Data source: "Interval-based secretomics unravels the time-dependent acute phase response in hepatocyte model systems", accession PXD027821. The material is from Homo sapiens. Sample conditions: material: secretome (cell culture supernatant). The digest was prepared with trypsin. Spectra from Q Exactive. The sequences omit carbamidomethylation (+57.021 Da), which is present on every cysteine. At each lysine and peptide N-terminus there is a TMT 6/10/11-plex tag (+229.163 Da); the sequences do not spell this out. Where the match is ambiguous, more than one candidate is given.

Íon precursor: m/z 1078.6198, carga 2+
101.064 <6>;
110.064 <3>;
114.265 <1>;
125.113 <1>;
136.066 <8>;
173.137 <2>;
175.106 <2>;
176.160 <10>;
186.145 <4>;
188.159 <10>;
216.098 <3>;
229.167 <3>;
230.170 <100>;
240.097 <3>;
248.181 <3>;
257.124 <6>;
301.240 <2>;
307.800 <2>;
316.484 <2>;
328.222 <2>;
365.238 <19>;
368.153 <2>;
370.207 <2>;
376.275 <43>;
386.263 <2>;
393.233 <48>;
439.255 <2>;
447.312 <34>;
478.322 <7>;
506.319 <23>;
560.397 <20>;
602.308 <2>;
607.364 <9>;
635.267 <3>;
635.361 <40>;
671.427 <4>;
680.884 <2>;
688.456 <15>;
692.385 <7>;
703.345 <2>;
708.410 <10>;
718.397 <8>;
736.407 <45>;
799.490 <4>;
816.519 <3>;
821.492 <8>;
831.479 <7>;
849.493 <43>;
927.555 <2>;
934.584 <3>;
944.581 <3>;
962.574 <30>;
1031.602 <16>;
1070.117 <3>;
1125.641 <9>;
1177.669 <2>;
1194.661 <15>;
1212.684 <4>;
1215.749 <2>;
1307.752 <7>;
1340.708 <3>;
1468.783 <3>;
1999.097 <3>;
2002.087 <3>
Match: YLETLLYSQQQLAK (99%)
Modifications: only the fixed ones | Elemental formula: C94[13C]8H164N20[15N]2O28 | Calculated mass: 2155.2295 Da | Matched intensity: 86% | From protein: Sorting nexin-1 (SNX1, Q13596) | Protein positions: 496-509 | Protein's organism: Homo sapiens
Fragment ions: 230.17: cleaved tag; 393.23: b1; 736.41: b4; 849.49: b5; 376.28: y1; 635.36: b3; 447.31: y2; 962.57: b6; 506.32: b2; 560.40: y3; 365.24: a1; 1031.60: y7; 1194.66: y8; 688.46: y4; 708.41: a4; 1125.64: b7; 607.36: a3; 821.49: a5; 718.40: b4-H2O; 1307.75: y9; 831.48: b5-H2O; 478.32: a2; 257.12: internal QQ; 799.49: y5-NH3; 671.43: y4-NH3; 1212.68: b8; 816.52: y5; 944.58: y6; 216.10: internal SQ; 1070.12: parent-NH3(2+); 934.58: a6; 1468.78: b10; 927.56: y6-NH3; 370.21: internal QQL; 328.22: internal TLL